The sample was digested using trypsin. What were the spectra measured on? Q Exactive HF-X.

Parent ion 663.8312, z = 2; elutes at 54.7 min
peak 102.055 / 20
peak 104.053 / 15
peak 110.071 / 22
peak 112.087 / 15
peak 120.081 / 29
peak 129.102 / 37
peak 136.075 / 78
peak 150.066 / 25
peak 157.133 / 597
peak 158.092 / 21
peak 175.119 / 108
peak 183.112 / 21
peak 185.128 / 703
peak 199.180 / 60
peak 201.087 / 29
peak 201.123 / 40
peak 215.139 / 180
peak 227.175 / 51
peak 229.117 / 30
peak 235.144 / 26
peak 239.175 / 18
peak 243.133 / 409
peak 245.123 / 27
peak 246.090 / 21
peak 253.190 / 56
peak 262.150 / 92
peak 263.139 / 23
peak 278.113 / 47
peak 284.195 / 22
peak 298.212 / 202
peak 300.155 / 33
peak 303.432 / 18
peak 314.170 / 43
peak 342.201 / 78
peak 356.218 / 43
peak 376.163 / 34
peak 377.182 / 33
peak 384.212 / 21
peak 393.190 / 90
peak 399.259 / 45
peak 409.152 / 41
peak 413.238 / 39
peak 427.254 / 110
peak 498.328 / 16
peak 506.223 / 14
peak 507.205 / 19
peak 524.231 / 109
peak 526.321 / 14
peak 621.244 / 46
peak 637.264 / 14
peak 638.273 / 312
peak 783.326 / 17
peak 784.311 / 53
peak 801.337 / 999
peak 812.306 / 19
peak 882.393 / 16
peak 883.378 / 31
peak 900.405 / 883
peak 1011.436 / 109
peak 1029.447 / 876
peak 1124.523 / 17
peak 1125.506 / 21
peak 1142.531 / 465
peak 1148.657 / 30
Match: ALLEVYNMMSR - 99%
Modified residues: none
Precursor error: +0.5 ppm
Intensity explained: 94%
Cleavages seen: 9 of 10
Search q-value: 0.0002
Measured neutral mass: 1325.648 Da
Ions assigned: 102.055 -> E immonium | 104.053 -> M immonium | 112.087 -> R-NH3 immonium | 136.075 -> Y immonium | 157.133 -> a2 | 158.092 -> y1-NH3 | 175.119 -> y1 | 185.128 -> b2 | 199.180 -> int LL-CO | 201.123 -> int EV-CO | 215.139 -> int LE-CO | 227.175 -> int LL | 229.117 -> int EV | 235.144 -> int VY-CO | 243.133 -> int LE | 245.123 -> y2-NH3 | 246.090 -> int NM | 262.150 -> y2 | 263.139 -> int VY | 278.113 -> int YN | 298.212 -> b3 | 342.201 -> int LEV | 356.218 -> int LLE | 376.163 -> y3-NH3 | 377.182 -> int VYN | 393.190 -> y3 | 399.259 -> a4 | 409.152 -> int YNM | 427.254 -> b4 | 498.328 -> a5 | 506.223 -> y4-H2O | 507.205 -> y4-NH3 | 524.231 -> y4 | 526.321 -> b5 | 621.244 -> y5-NH3 | 638.273 -> y5 | 783.326 -> y6-H2O | 784.311 -> y6-NH3 | 801.337 -> y6 | 882.393 -> y7-H2O | 883.378 -> y7-NH3 | 900.405 -> y7 | 1011.436 -> y8-H2O | 1029.447 -> y8 | 1124.523 -> y9-H2O | 1125.506 -> y9-NH3 | 1142.531 -> y9